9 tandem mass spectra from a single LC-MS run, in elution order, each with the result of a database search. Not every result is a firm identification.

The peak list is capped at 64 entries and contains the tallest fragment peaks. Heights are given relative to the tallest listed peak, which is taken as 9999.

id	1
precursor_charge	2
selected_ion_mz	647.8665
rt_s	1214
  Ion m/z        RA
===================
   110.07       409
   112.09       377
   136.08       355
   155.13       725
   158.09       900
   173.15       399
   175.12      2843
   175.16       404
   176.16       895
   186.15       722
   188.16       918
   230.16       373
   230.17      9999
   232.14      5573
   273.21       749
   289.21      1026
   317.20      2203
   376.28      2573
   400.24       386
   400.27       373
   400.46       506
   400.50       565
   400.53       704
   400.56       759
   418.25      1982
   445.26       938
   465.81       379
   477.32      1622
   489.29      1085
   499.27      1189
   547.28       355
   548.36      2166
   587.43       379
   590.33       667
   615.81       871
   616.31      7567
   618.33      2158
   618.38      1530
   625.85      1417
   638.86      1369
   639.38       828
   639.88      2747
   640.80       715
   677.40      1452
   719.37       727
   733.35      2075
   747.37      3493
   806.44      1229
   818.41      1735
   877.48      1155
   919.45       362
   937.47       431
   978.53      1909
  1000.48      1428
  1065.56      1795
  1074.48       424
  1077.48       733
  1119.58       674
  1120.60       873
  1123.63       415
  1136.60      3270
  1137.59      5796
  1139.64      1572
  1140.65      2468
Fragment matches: 230.17 tag ion; 289.21 a1; 317.20 b1; 376.28 y1; 400.24 b2-H2O; 418.25 b2; 477.32 y2; 489.29 b3; 548.36 y3; 590.33 a4; 618.33 b4; 638.86 precursor-H2O^2; 677.40 y4; 719.37 a5; 747.37 b5; 806.44 y5; 818.41 b6; 877.48 y6; 919.45 b7; 978.53 y7
Rank 1: [TMT6plex]-STAEEATK[TMT6plex]
Certainty: firm, 99%
Elemental formula: C49[13C]8H97N11[15N]2O20
Calculated monoisotopic mass: 1293.7182 Da
Precursor error: +0.2 ppm

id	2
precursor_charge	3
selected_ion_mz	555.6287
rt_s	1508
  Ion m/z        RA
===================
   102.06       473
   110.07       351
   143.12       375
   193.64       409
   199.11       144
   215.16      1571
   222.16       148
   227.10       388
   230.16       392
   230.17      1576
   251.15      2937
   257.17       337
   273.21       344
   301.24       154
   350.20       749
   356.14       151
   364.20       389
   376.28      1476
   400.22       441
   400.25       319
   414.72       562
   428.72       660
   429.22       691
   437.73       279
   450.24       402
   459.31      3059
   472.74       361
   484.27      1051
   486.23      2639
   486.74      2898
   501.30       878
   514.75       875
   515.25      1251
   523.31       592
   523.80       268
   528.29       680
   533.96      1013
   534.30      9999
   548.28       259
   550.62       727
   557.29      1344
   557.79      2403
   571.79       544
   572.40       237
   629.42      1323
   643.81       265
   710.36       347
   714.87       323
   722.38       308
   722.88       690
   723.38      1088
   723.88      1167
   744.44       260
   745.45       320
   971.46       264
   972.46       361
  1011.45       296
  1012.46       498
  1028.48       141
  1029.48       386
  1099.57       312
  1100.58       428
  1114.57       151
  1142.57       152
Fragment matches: 102.06 Imm-E; 193.64 b1^2; 230.17 tag ion; 251.15 b2^2; 356.14 internal-PEE; 364.20 b4^2; 376.28 y1; 428.72 b5^2; 429.22 b5^2 13C; 459.31 y2-CH4SO; 484.27 b2-NH3; 486.23 b6^2; 486.74 b6^2 13C; 501.30 b2; 514.75 b7^2; 515.25 b7^2 13C; 523.31 y2; 533.96 precursor-CH4SO^3; 534.30 precursor-CH4SO^3 13C; 572.40 y3-CH4SO; 629.42 y4-CH4SO; 710.36 b4-NH3; 744.44 y5-CH4SO; 745.45 y5-CH4SO 13C; 971.46 b6; 972.46 b6 13C; 1011.45 b7-NH3; 1012.46 b7-NH3 13C; 1028.48 b7; 1029.48 b7 13C
Rank 1: [TMT6plex]-RDPEEDGIM[Oxidation]K[TMT6plex] with an M+1 precursor
Certainty: firm, 99%
Elemental formula: C64[13C]8H120N16[15N]2O24S
Calculated monoisotopic mass: 1662.8653 Da

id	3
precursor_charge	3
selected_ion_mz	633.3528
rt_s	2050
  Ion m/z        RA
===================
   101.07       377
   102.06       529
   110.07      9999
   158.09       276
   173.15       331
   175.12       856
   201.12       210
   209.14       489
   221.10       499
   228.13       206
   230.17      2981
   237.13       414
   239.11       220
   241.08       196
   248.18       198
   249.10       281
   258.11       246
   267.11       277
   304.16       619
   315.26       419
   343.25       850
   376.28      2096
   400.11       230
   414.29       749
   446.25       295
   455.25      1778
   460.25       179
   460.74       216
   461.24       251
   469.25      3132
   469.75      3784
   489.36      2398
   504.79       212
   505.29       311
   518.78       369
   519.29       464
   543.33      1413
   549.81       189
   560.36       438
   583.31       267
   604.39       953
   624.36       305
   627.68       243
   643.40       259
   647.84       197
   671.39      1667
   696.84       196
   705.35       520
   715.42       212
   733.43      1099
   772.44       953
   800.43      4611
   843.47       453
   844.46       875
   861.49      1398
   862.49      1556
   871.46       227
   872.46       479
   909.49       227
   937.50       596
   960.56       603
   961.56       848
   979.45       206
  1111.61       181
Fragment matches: 101.07 Imm-Q; 102.06 Imm-E; 110.07 Imm-H; 209.14 internal-HV-CO; 228.13 internal-VQ; 230.17 tag ion; 237.13 internal-HV; 239.11 internal-EH-CO; 249.10 internal-EH-H2O; 258.11 internal-EQ; 267.11 internal-EH; 315.26 a1; 343.25 b1; 376.28 y1; 414.29 b2; 460.25 b6-H2O^2; 460.74 b6-H2O^2 13C; 469.25 b6^2; 469.75 b6^2 13C; 489.36 y2; 518.78 b7^2; 519.29 b7^2 13C; 543.33 b3; 604.39 y3; 643.40 a4; 671.39 b4; 715.42 y4-H2O; 733.43 y4; 772.44 a5; 800.43 b5; 843.47 y5-H2O; 844.46 y5-NH3; 861.49 y5; 862.49 y5 13C; 909.49 a6; 937.50 b6; 960.56 y6; 961.56 y6 13C
Rank 1: [TMT6plex]-IAEQEHVQEDLK[TMT6plex] with an M+1 precursor
Certainty: firm, 99%
Elemental formula: C77[13C]8H139N19[15N]2O27
Calculated monoisotopic mass: 1896.0358 Da

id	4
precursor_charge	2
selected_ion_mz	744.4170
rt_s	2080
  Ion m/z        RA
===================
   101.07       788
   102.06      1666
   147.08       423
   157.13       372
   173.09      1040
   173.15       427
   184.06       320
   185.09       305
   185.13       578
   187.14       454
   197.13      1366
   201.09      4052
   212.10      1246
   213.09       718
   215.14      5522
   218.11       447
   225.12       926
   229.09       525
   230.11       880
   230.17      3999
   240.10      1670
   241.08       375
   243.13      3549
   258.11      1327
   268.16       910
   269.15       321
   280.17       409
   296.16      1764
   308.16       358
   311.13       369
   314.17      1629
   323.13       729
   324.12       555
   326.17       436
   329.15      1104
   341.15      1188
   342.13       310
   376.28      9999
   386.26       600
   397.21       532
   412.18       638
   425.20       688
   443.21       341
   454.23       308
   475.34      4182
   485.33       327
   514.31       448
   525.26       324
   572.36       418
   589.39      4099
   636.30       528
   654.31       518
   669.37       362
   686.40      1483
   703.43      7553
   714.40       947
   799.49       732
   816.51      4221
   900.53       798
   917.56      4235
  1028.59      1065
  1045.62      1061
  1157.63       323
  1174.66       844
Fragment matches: 101.07 Imm-Q; 102.06 a1; 157.13 internal-LA-CO; 173.09 internal-AE-CO; 185.13 internal-LA; 201.09 internal-AE; 212.10 internal-QT-H2O; 215.14 a2; 225.12 b2-H2O; 229.09 internal-NN; 230.11 internal-QT; 230.17 tag ion; 240.10 internal-EQ-H2O; 243.13 b2; 258.11 internal-EQ; 296.16 b3-H2O; 311.13 internal-AEQ-H2O; 314.17 b3; 329.15 internal-AEQ; 376.28 y1; 425.20 b4-H2O; 443.21 b4; 475.34 y2; 514.31 y7-H2O^2; 572.36 y3-NH3; 589.39 y3; 654.31 b6-H2O; 686.40 y4-NH3; 703.43 y4; 799.49 y5-NH3; 816.51 y5; 900.53 y6-NH3; 917.56 y6; 1028.59 y7-NH3; 1045.62 y7; 1157.63 y8-NH3; 1174.66 y8
Rank 1: ELAEQTLNNVK[TMT6plex]
Certainty: firm, 99%
Elemental formula: C61[13C]4H111N16[15N]O22
Calculated monoisotopic mass: 1486.8194 Da
Precursor error: +0.0 ppm

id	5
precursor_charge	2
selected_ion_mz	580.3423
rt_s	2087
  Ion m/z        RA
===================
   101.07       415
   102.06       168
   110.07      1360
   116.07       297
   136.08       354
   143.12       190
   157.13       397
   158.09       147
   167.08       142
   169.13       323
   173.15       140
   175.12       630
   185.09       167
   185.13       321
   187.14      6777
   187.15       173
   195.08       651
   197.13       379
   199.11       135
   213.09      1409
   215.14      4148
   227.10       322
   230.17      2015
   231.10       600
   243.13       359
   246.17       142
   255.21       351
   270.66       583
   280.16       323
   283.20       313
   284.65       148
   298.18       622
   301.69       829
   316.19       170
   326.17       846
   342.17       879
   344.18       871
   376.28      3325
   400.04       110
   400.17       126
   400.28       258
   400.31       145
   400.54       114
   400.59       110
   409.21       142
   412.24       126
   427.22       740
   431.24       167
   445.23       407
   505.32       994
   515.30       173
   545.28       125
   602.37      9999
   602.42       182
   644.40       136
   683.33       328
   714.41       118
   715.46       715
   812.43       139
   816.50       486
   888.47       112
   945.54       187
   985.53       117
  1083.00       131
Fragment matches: 102.06 Imm-E; 187.14 a2; 197.13 b2-H2O; 199.11 internal-PE-CO; 213.09 internal-ET-H2O; 215.14 b2; 227.10 internal-PE; 230.17 tag ion; 231.10 internal-ET; 243.13 internal-LE; 316.19 a3; 326.17 b3-H2O; 344.18 b3; 376.28 y1; 427.22 b4-H2O; 445.23 b4; 505.32 y2; 602.37 y3; 715.46 y4; 816.50 y5; 945.54 y6
Rank 1: TLETLPEK[TMT6plex]
Certainty: firm, 99%
Elemental formula: C49[13C]4H91N10[15N]O17
Calculated monoisotopic mass: 1158.6699 Da
Precursor error: +0.1 ppm

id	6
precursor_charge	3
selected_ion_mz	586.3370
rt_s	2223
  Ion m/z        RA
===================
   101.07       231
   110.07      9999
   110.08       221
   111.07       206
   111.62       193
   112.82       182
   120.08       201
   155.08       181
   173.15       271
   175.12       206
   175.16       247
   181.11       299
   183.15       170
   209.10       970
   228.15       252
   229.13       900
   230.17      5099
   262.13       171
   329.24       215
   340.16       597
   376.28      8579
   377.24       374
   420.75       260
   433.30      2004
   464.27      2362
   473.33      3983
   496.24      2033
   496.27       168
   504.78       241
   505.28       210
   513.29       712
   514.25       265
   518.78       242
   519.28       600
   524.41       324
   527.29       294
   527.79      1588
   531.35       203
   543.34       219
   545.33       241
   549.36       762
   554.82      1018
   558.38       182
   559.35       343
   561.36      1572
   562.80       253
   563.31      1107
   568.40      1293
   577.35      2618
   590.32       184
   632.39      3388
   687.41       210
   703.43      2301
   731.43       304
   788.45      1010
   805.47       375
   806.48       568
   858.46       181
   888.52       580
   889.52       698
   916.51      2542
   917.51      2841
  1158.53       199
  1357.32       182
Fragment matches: 101.07 Imm-Q; 110.07 Imm-H; 120.08 Imm-F; 155.08 internal-PG; 181.11 internal-HA-CO; 209.10 internal-HA; 230.17 tag ion; 340.16 internal-PGGQ; 376.28 y1; 377.24 b1; 420.75 y6^2; 433.30 y2; 464.27 b2; 513.29 y8^2; 527.29 b8^2; 527.79 b8^2 13C; 543.34 y3-H2O; 549.36 a3; 559.35 b3-H2O; 561.36 y3; 562.80 b9^2; 563.31 b9^2 13C; 577.35 b3; 590.32 y10^2; 632.39 y4; 703.43 y5; 731.43 b5; 788.45 b6; 888.52 a7; 889.52 a7 13C; 916.51 b7; 917.51 b7 13C
Rank 1: [TMT6plex]-FSLPGGQHAAQGK[TMT6plex] with an M+1 precursor
Certainty: firm, 99%
Elemental formula: C73[13C]8H128N20[15N]2O21
Calculated monoisotopic mass: 1754.9833 Da

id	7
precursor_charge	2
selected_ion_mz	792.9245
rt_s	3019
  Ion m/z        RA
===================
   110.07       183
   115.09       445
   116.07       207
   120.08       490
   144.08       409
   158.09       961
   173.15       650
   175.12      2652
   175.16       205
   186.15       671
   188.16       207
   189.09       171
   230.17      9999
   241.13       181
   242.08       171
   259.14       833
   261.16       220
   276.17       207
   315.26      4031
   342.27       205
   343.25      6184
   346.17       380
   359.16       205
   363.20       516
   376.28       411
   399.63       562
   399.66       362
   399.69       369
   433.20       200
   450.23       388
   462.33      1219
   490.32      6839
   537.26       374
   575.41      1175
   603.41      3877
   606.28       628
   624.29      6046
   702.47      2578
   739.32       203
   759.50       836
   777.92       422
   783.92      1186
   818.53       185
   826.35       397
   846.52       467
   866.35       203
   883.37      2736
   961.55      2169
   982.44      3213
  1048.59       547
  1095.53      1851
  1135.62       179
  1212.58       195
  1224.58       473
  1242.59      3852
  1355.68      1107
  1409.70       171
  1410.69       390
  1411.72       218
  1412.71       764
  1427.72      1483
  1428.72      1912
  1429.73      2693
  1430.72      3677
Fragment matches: 120.08 Imm-F; 158.09 y1-NH3; 175.12 y1; 189.09 internal-ST; 230.17 tag ion; 259.14 y2-NH3; 261.16 internal-FI; 276.17 y2; 315.26 a1; 343.25 b1; 346.17 y3-NH3; 359.16 internal-VGSN[Deamidated]; 363.20 y3; 433.20 y4-NH3; 450.23 y4; 462.33 a2; 490.32 b2; 537.26 y5; 575.41 a3; 603.41 b3; 606.28 y6-H2O; 624.29 y6; 702.47 b4; 739.32 y7; 759.50 b5; 783.92 precursor-H2O^2; 818.53 a6; 826.35 y8; 846.52 b6; 866.35 y9-NH3; 883.37 y9; 961.55 b7; 982.44 y10; 1048.59 b8; 1095.53 y11; 1135.62 b9; 1224.58 y12-H2O; 1242.59 y12
Rank 1: [TMT6plex]-LFIVGSN[Deamidated]SSSSTR
Certainty: firm, 99%
Elemental formula: C65[13C]4H114N17[15N]O24
Calculated monoisotopic mass: 1583.8358 Da
Precursor error: -0.8 ppm

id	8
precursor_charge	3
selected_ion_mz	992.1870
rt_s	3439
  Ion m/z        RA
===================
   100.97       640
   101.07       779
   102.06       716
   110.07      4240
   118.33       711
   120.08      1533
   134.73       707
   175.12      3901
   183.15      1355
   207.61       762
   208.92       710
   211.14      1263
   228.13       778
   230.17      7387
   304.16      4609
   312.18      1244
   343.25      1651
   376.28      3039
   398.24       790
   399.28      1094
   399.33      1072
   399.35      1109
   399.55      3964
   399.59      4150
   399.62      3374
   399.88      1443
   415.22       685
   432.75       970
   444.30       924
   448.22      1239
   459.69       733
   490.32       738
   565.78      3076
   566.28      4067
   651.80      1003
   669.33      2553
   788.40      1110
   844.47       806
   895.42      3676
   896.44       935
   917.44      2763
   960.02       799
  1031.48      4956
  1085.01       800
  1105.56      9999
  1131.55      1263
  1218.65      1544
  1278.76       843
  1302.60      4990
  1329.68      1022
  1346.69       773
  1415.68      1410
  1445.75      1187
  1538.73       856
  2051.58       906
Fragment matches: 101.07 Imm-Q; 102.06 Imm-E; 110.07 Imm-H; 175.12 y1; 183.15 internal-LP-CO; 211.14 internal-LP; 228.13 internal-LN; 230.17 tag ion; 304.16 y2; 444.30 b2; 448.22 y7^2; 669.33 y5; 788.40 b5; 895.42 y7; 917.44 b6; 1031.48 b7; 1105.56 y9; 1218.65 y10; 1302.60 b10; 1329.68 y11-NH3; 1346.69 y11; 1415.68 b11; 1445.75 y12
Rank 1: [TMT6plex]-TLNDDENVDGLLVQLPLPEHIDER with an M+1 precursor
Certainty: good, 95%
Elemental formula: C126[13C]4H210N33[15N]O45
Calculated monoisotopic mass: 2972.5294 Da

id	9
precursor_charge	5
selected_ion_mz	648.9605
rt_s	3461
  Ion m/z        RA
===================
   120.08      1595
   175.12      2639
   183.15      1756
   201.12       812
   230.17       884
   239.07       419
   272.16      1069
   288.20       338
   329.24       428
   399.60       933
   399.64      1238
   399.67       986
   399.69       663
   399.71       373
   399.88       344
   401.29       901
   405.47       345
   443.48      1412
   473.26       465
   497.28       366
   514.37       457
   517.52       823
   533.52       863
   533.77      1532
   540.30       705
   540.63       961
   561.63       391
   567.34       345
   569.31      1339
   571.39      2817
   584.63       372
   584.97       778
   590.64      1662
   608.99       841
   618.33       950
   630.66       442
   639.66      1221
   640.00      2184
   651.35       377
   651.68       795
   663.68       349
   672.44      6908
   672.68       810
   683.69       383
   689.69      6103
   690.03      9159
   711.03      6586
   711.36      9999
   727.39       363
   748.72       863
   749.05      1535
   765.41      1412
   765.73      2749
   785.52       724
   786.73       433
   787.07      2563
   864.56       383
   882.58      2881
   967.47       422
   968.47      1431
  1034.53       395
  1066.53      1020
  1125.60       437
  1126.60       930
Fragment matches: 120.08 Imm-F; 175.12 y1; 230.17 tag ion; 272.16 internal-LTG; 288.20 y2; 401.29 y3; 514.37 y4; 561.63 b10^3; 571.39 y5; 590.64 b11^3; 639.66 b12^3; 640.00 b12^3 13C; 651.68 y17^3; 672.44 y6; 672.68 b13^3; 711.03 b14^3; 711.36 b14^3 13C; 748.72 b15^3; 749.05 b15^3 13C; 785.52 y7; 786.73 b16^3; 787.07 b16^3 13C; 864.56 y8-H2O; 882.58 y8
Rank 1: [TMT6plex]-GM[Oxidation]RPNK[TMT6plex]EEHESFVDINPLTGIILR with an M+1 precursor
Certainty: fair, 80%
Could also be: [TMT6plex]-GMRP[Oxidation]NK[TMT6plex]EEHESFVDINPLTGIILR with an M+1 precursor, speculative, 5%; [TMT6plex]-GMRPNK[TMT6plex]EEH[Oxidation]ESFVDINPLTGIILR with an M+1 precursor, speculative, 5%; [TMT6plex]-GM[Oxidation]RPN[Deamidated]K[TMT6plex]EEHESFVDINPLTGIILR, speculative, 5%

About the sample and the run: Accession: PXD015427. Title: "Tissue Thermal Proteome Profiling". organism=Rattus norvegicus. The sample was digested using trypsin. MS/MS on Q Exactive, fragmentation by HCD.